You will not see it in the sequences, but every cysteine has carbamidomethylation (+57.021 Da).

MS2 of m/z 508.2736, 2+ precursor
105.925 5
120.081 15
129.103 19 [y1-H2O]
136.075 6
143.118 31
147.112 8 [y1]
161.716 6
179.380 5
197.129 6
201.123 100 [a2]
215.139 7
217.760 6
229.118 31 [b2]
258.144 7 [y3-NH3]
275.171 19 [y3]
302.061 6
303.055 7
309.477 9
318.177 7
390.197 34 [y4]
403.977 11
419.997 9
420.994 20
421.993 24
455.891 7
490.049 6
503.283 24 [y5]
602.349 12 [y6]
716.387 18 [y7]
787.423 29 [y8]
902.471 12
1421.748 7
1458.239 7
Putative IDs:
1. DLANVLN[Deamidated]AGK (0.99)
PTMs: deamidation on N7 | Formula: C43H74N12O16 | Precursor mass error: -1.9 ppm | Matched intensity: 58% | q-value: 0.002 | Measured neutral mass: 1014.533 Da

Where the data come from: Origin (species): Flavobacterium johnsoniae. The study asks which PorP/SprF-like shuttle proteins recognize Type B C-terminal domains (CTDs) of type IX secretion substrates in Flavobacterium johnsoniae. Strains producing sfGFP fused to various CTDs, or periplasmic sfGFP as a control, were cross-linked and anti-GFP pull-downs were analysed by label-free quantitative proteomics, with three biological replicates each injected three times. Recorded for this sample: strain: CJ1827 (streptomycin-resistant derivative of ATCC 17061); material: cell lysate; medium: Casitone Yeast Extract (CYE); extract: anti-GFP co-immunoprecipitation after DSSO cross-linking. Enzymatic digestion was performed using trypsin. MS instrument: Q Exactive Plus. Where isotope peaks gave a fragment's charge, it was converted to its singly charged m/z.